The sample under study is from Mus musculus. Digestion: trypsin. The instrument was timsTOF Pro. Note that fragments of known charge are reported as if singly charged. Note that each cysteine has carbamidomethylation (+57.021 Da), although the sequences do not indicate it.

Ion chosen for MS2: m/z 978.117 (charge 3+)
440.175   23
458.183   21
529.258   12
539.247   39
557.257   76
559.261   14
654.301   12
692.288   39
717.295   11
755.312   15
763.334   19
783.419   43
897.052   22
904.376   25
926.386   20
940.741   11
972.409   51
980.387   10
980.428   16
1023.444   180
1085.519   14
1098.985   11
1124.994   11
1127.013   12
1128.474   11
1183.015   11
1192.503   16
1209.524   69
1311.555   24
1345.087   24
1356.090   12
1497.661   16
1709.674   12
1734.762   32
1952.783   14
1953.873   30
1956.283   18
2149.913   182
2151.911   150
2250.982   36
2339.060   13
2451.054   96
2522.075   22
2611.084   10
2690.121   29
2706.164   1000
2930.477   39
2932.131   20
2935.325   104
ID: IIPSASDVPTGCPNQWWPYAGHCYR (90%)
PTMs: only the fixed ones
Chemical formula: C132H186N36O37S2
Explained intensity: 67%
Source protein: Macrophage mannose receptor 1 (Mrc1, Q61830)
Measured neutral mass: 2931.329 Da
Termini: one end was not made by the enzyme
Fragment annotation:
  2706.164 y23
  2149.913 y17
  1023.444 y8
  2451.054 y20
  557.257 PSASDV internal
  1209.524 y9
  783.419 b8
  692.288 y5
  1734.762 y13
  2522.075 y21
  926.386 y7
  763.334 y6
  1192.503 y9-17
  1124.994 y18^2